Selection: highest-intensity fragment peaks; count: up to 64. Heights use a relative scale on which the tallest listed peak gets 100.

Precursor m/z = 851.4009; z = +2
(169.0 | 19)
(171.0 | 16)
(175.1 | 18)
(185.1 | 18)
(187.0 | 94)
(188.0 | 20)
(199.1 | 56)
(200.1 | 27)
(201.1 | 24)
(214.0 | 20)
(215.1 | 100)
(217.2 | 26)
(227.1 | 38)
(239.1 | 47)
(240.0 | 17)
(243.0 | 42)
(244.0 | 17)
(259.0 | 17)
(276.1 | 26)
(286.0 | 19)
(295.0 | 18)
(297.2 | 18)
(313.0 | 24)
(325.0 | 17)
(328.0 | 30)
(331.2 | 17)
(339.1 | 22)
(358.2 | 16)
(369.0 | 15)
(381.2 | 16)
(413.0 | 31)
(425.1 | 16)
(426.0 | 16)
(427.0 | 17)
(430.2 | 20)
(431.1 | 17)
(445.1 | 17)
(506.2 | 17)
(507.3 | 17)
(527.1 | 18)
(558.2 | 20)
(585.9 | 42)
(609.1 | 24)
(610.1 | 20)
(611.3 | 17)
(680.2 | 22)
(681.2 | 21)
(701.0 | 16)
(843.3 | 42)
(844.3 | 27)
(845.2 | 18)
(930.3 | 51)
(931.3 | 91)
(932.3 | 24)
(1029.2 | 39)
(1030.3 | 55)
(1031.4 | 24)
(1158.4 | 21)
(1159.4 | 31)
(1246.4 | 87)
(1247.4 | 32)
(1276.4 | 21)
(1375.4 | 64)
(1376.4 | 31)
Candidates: {"DVIESEVSYACMVTR": "99%"}
PTMs: none
Molecular formula: C71H116N18O26S2
Calculated mass: 1700.7750 Da
Order not shown by the fragments: D1-V2, E4-S5, M12-V13
Annotation: 175.1 y1+, 276.1 y2+, 506.2 y4+, 609.1 y5+, 680.2 y6+, 843.3 y7+, 930.3 y8+, 1029.2 y9+, 1158.4 y10+, 215.1 b2+, 328.0 b3+, 259.0 y2-NH3+, 358.2 y3-NH3+, 187.0 a2+, 844.3 y7+ isotope

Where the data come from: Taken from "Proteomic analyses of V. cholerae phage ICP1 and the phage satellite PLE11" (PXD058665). The study covers Vibrio cholerae O1 biovar El Tor str. N16961 and Vibrio phage ICP1_2006_E. Sample conditions: strain: ICP1_2006_Dha_E deltaCRISPR deltacas2-3; material: purified ICP1 virions; genotype: PLE-negative host; treatment: infection with ICP1_2006_Dha_E deltaCRISPR deltacas2-3 at MOI 2.5. The peptides come from proteins digested with trypsin. The measurements used Orbitrap Fusion Lumos as the mass spectrometer and HCD for fragmentation. Fragments were measured at unit resolution, so match them within 0.5 m/z.